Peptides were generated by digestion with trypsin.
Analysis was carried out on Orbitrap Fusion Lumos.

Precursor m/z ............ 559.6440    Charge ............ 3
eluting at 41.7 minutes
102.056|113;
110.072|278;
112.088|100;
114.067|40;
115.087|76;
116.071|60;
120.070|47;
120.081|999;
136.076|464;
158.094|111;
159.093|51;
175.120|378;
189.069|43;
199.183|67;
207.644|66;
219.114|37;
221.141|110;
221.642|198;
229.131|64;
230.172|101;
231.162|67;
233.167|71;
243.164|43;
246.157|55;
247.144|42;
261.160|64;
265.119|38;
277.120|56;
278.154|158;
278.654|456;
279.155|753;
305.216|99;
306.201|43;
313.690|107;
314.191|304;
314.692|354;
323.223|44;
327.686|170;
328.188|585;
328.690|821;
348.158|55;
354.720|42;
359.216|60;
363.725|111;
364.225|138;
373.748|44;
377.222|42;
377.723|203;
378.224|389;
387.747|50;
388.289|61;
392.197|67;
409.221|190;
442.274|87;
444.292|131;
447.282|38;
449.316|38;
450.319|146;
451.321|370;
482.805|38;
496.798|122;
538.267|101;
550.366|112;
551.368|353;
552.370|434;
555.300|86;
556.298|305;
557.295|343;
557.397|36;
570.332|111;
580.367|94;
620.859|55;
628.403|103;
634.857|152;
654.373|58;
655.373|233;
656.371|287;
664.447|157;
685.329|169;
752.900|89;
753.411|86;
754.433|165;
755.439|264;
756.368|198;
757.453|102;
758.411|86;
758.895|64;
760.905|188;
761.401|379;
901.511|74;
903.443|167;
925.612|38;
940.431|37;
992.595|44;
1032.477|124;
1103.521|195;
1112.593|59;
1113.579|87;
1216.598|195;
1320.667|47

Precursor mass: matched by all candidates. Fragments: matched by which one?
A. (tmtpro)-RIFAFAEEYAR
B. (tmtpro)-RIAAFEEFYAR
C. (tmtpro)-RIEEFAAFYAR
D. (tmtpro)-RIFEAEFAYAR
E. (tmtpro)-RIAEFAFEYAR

Option E, (tmtpro)-RIAEFAFEYAR.

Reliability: 99%
Annotation: immonium E (102.056); immonium R-NH3 (112.088); immonium F (120.081); immonium Y (136.076); y1-NH3 (158.094); y1 (175.120); y2-NH3 (229.131); b1^2 (231.162); y2 (246.157); tag ion (305.216); b3^2 (323.223); AEF internal (348.158); b4^2 (387.747); y3-NH3 (392.197); y3 (409.221); b6^2 (496.798); y4 (538.267); b7^2 (570.332); b3-NH3 (628.403); b8^2 (634.857); y5 (685.329); y6 (756.368); b4-NH3 (757.453); y7 (903.443); b6 (992.595); y8 (1032.477); y9 (1103.521); y10 (1216.598)